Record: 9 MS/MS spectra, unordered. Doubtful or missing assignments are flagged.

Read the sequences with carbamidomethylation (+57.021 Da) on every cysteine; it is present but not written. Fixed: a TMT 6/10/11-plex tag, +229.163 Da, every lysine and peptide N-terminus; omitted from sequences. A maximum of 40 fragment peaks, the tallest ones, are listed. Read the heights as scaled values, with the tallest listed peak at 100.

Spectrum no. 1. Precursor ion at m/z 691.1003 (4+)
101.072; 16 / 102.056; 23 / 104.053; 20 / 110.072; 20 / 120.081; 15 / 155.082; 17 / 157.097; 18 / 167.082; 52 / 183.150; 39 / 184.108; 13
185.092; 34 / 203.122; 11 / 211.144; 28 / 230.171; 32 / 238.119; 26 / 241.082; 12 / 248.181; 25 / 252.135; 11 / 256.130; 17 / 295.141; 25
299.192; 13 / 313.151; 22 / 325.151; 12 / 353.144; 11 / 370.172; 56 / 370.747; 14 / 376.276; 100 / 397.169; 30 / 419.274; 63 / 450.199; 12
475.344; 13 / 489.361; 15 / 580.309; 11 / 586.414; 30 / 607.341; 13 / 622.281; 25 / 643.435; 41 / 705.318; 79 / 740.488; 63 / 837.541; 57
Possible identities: no confident match

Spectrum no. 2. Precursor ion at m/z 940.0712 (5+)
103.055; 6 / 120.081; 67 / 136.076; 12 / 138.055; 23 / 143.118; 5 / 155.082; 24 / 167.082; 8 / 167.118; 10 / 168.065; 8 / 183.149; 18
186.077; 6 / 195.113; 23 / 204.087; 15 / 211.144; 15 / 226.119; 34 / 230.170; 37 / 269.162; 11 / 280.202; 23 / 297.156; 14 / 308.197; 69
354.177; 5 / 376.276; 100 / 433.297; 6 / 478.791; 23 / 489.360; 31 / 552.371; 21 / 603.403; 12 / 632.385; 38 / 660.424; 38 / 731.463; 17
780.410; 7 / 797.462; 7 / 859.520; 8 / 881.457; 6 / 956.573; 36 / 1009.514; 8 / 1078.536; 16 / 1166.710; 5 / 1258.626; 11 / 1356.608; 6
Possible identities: no reliable match

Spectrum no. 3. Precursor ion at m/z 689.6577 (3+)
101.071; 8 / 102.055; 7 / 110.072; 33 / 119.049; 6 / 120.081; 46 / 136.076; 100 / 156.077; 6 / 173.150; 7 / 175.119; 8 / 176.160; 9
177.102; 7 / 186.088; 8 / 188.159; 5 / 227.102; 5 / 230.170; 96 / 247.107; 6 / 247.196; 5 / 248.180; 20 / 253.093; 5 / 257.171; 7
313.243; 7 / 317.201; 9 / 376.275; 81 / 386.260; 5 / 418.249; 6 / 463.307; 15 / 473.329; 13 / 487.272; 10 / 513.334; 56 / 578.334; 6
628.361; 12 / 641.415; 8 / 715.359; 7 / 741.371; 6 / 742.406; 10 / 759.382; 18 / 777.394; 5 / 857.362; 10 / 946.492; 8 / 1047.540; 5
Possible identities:
* STS(+79.97)SGQYTGFNDHK | 0.65
* STSS(+79.97)GQYTGFNDHK | 0.30
Same sequence; the site is what is uncertain.
Organism: Homo sapiens
Labelled peaks (first sequence):
101.071 Imm-Q
110.072 Imm-H
120.081 Imm-F
136.076 Imm-Y
186.088 GQ internal
230.170 tag ion
253.093 DH internal
257.171 y2++
317.201 b1
376.275 y1
418.249 b2
487.272 b3-H3PO4
513.334 y2
628.361 y3
742.406 y4
759.382 b6-H3PO4
857.362 b6
946.492 y6
1047.540 y7

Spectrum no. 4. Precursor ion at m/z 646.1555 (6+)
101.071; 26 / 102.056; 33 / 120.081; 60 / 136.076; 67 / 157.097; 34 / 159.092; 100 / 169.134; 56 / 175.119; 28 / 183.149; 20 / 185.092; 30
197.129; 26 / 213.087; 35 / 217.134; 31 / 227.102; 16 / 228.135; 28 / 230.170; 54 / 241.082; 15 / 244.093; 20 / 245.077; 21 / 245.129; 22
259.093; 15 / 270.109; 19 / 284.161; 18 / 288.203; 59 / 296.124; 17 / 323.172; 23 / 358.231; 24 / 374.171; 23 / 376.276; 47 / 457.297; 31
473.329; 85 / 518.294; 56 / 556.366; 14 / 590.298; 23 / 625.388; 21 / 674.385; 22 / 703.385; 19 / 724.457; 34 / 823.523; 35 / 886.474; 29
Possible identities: unassigned

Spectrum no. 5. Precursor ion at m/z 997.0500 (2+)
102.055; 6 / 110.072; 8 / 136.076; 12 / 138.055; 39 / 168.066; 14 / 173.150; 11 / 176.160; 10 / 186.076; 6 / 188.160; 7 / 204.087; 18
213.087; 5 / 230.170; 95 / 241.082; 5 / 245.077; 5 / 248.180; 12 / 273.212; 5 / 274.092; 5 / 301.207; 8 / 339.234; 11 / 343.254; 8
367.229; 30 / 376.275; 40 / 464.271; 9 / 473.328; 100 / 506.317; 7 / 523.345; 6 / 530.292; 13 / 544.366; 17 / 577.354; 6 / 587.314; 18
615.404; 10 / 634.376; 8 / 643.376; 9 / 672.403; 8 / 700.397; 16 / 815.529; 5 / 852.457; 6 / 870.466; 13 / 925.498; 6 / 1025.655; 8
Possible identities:
* HYGITS(+79.97)PISLAAPK | 0.90
* HYGIT(+79.97)SPISLAAPK | 0.10
Same sequence; the site is what is uncertain.
Organism: Homo sapiens
Residues whose order the peaks leave open: T5-S6, P7-L10
Labelled peaks (first sequence):
110.072 Imm-H
136.076 Imm-Y
230.170 tag ion
339.234 a1
367.229 b1
376.275 y1
473.328 y2
530.292 b2
544.366 y3
587.314 b3
615.404 y4
672.403 a4
700.397 b4
870.466 b6-H3PO4
1025.655 y8

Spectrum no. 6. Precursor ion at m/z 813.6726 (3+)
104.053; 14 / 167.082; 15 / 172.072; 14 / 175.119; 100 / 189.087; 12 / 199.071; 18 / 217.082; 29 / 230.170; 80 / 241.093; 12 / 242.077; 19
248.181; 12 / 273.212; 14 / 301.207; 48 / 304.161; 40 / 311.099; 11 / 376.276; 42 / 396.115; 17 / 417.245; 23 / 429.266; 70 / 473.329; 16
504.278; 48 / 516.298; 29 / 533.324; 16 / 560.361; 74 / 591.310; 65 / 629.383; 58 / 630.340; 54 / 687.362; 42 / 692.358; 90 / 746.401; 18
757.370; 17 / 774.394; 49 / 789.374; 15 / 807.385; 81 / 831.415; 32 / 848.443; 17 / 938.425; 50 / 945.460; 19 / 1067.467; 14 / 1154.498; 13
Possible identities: no confident match

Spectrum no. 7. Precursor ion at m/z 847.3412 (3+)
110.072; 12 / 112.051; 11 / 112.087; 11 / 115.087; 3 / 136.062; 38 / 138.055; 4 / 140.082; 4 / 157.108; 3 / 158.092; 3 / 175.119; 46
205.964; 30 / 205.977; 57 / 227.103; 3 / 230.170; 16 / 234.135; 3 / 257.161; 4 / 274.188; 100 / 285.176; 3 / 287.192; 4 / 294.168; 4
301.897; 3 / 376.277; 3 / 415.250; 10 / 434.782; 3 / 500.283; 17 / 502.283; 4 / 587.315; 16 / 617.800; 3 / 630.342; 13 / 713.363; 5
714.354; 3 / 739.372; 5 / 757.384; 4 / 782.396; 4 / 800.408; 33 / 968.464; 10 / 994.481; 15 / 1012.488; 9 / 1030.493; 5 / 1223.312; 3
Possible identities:
* GQSQTS(+79.97)PDHRS(+79.97)DTS(+79.97)SPEVR | 0.50
* GQSQTS(+79.97)PDHRS(+79.97)DT(+79.97)SSPEVR | 0.15
* GQSQTS(+79.97)PDHRS(+79.97)DTSS(+79.97)PEVR | 0.10
* GQSQT(+79.97)SPDHRS(+79.97)DTS(+79.97)SPEVR | 0.10
Same sequence; the site is what is uncertain.
Organism: Homo sapiens
Labelled peaks (first sequence):
110.072 Imm-H
112.087 Imm-R-NH3
157.108 y1-H2O
158.092 y1-NH3
175.119 y1
227.103 PE internal
230.170 tag ion
257.161 y2-NH3
274.188 y2
287.192 b1
294.168 HR internal
415.250 b2
500.283 y4
502.283 b3
587.315 y5
630.342 b4
757.384 y7-H3PO4
800.408 b6-H3PO4
1012.488 b8-H3PO4

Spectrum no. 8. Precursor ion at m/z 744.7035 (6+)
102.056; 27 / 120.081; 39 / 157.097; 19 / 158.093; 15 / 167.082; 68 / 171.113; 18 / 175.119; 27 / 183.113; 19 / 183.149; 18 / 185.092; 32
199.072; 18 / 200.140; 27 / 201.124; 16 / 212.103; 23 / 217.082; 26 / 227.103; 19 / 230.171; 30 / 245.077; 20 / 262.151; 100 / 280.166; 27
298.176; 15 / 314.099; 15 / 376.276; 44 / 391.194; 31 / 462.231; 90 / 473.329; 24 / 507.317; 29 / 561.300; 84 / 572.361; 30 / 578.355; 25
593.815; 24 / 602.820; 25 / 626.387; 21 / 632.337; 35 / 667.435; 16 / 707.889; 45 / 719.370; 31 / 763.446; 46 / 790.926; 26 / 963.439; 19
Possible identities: no reliable match

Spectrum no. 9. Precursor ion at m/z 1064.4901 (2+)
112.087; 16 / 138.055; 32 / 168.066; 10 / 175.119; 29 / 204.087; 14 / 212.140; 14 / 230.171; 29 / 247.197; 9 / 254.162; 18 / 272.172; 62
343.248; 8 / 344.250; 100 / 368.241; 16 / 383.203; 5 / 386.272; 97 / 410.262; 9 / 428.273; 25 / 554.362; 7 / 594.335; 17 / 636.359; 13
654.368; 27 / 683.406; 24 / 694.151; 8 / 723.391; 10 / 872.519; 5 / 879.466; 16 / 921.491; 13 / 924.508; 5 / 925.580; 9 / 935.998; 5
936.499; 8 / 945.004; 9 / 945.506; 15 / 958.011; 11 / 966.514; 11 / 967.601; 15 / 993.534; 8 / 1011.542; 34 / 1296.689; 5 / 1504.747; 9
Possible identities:
* RPAEATSS(+79.97)PTS(+79.97)PERPR | 0.75
* RPAEATS(+79.97)SPTS(+79.97)PERPR | 0.05
* RPAEATSSPT(+79.97)S(+79.97)PERPR | 0.05
Same sequence; the site is what is uncertain.
Organism: Homo sapiens
Labelled peaks (first sequence):
112.087 Imm-R-NH3
175.119 y1
230.171 tag ion
254.162 y2-H2O
272.172 y2
383.203 PER internal
386.272 b1
410.262 y3-H2O
428.273 y3
554.362 b3
636.359 y5-H2O
654.368 y5
683.406 b4
723.391 y6-H3PO4
921.491 y8-H3PO4
924.508 b7-H2O
1011.542 b8-H3PO4

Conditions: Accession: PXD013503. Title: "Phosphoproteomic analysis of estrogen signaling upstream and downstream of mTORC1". The sample originates from Homo sapiens. Instrument = Q Exactive.